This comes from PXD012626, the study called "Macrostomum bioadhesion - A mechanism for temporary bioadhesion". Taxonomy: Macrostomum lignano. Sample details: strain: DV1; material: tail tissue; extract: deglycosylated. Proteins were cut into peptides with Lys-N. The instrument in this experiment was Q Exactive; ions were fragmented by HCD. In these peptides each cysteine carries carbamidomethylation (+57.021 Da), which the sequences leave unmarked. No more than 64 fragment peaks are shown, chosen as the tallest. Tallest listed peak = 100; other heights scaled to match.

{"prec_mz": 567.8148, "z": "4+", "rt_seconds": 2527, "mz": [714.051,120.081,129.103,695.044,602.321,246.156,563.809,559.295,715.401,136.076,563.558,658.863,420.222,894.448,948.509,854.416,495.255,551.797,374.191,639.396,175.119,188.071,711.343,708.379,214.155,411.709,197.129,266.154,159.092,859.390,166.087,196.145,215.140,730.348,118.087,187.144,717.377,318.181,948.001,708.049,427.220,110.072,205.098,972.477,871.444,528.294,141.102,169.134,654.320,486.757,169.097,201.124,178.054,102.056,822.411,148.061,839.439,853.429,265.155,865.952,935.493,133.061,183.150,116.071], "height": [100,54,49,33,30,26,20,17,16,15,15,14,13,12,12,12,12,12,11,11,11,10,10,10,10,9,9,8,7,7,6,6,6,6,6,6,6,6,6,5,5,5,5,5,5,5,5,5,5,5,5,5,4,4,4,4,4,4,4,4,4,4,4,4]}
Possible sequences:
1) KGPVREGDILTLLESEREAR (confident, 99%)
Modified residues: none; Elemental formula: C96H166N30O33; Theoretical neutral mass: 2267.2234 Da; Precursor mass error: +3.0 ppm; Observed mass: 2267.230 Da; Peptide ends: one end was not made by the enzyme
Ion assignments: E immonium at 102.056 | b2-NH3 at 169.097 | PV-CO internal at 169.134 | y1 at 175.119 | LT-CO internal at 187.144 | PV internal at 197.129 | LT internal at 215.140 | y2 at 246.156 | y4++ at 266.154 | b9+++ at 318.181 | y6++ at 374.191 | b8-NH3++ at 411.709 | b8++ at 420.222 | y8++ at 495.255 | y9++ at 551.797 | precursor-NH3++++ at 563.558 | precursor-NH3++++ M+1 at 563.809 | y10++ at 602.321 | PVREGD internal at 654.320 | y11++ at 658.863 | y18+++ at 695.044 | y19+++ at 714.051 | y12++ at 715.401 | y6-NH3 at 730.348 | b8-NH3 at 822.411 | b8 at 839.439 | y7-NH3 at 859.390 | y15++ at 865.952 | b9-NH3 at 935.493 | y8-NH3 at 972.477